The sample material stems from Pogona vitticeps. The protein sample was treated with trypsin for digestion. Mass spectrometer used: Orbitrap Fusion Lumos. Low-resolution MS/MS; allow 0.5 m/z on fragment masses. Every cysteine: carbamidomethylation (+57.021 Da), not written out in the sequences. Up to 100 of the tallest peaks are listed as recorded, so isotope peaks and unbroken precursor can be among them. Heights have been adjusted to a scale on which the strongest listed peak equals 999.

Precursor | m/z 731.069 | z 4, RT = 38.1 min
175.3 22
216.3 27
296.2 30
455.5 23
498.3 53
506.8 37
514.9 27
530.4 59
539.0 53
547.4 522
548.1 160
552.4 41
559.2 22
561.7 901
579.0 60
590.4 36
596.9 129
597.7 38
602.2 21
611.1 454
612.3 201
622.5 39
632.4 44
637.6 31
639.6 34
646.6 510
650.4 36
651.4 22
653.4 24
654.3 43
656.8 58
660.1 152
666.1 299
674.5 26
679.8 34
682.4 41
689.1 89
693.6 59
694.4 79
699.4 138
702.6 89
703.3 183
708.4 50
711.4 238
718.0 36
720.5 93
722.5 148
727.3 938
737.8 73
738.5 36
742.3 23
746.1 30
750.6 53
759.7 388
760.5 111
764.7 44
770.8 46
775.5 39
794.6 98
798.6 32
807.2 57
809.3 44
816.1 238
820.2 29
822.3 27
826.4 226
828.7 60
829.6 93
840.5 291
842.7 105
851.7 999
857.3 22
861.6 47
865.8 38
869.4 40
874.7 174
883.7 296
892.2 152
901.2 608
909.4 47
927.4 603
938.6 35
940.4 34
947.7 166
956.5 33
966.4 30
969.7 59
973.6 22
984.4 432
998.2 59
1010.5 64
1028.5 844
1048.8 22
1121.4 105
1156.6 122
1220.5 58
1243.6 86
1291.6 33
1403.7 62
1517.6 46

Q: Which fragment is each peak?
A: 175.3 y1, 296.2 a2, 498.3 y3, 611.1 b10++, 646.6 b11++ or y16+++, 666.1 y17+++ or b17+++, 699.4 y18+++, 702.6 y11++, 703.3 b12++, 711.4 y5, 759.7 y12++, 816.1 y13++, 826.4 b6, 840.5 y6, 842.7 y14-H2O++, 851.7 y14++, 874.7 b15-H2O++, 883.7 b15++, 892.2 y15-H2O++, 901.2 y15++, 927.4 y7 or b7, 947.7 b16++, 966.4 b8-H2O, 969.7 y16++, 984.4 b8, 1010.5 y8-H2O, 1028.5 y8, 1048.8 y18++, 1121.4 b9, 1156.6 y9, 1220.5 b10, 1243.6 y10, 1291.6 b11, 1403.7 y11, 1517.6 y12

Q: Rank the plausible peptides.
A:
1) CYRCGETGHVAINCSKTSEVNCYR | 0.99